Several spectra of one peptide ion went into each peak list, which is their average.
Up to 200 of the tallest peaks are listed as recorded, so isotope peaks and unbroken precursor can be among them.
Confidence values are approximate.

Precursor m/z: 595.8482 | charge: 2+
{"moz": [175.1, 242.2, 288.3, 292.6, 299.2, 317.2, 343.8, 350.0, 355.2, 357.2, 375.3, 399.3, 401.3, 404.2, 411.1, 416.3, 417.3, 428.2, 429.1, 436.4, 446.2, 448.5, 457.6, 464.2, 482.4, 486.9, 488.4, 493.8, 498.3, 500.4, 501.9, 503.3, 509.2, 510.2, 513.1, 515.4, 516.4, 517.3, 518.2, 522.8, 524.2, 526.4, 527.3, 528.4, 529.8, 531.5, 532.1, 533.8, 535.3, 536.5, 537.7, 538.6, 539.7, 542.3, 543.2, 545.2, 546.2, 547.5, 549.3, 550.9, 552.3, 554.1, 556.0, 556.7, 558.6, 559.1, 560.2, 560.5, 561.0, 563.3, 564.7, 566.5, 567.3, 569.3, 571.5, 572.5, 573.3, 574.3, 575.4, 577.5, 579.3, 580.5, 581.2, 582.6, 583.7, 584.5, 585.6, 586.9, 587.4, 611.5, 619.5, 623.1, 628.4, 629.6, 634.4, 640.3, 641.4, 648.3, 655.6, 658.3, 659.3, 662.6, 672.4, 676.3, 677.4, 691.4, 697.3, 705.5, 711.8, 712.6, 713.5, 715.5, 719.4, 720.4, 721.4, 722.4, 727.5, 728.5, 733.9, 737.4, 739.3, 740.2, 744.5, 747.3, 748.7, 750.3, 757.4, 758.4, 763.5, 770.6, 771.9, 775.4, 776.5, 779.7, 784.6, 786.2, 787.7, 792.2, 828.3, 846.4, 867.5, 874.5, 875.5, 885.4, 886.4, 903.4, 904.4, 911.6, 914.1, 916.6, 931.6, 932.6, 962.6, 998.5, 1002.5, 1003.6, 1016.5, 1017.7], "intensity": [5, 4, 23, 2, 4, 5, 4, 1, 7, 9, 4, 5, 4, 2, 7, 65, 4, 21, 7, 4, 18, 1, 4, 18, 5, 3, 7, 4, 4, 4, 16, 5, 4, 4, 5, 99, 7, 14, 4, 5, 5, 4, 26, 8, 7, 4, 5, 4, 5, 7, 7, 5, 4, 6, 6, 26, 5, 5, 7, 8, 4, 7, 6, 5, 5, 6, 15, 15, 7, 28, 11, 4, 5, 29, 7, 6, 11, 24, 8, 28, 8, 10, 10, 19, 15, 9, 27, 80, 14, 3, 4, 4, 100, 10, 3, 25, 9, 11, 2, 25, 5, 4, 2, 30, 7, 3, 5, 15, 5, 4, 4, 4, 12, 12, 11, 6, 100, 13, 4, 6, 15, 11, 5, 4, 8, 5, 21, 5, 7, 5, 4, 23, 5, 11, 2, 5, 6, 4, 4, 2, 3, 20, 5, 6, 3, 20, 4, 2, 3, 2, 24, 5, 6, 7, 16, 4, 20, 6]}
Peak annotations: y1 (175.1); y2 (288.3); y3 (416.3); y4 (515.4); y5 (628.4); y6 (727.5); y7 (874.5); y8 (931.6); y9 (1002.5); y9^2 (501.9); b4 (317.2); b5 (464.2); b6 (563.3); b7 (676.3); b8 (775.4); b9 (903.4); b10 (1016.5); y4-17 (498.3); b3-18 (242.2); b4-18 (299.2); b5-18 (446.2); b6-18 (545.2); b7-18 (658.3); b8-18 (757.4); parent-18^2 (586.9); y3 iso1 (417.3); y4 iso1 (516.4); b6-18 iso1 (546.2); y5 iso1 (629.6); b7-18 iso1 (659.3); b7 iso1 (677.4); y6 iso1 (728.5); b8-18 iso1 (758.4); b8 iso1 (776.5); b9 iso1 (904.4); y8 iso1 (932.6); y9 iso1 (1003.6)
Rank 1: STAGFVLVQLR
Confidence: 99%
PTMs: none; Monoisotopic mass: 1189.6819 Da; Cleavages seen: 9 of 10; Protein match: ATP-dependent helicase fft3 (fft3, O42861); Location: 676-686; Stretches of unproven order: S1-T2

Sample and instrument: The sample was taken from Schizosaccharomyces pombe. Ions fragmented via CID. Fragment tolerance: 0.5 m/z.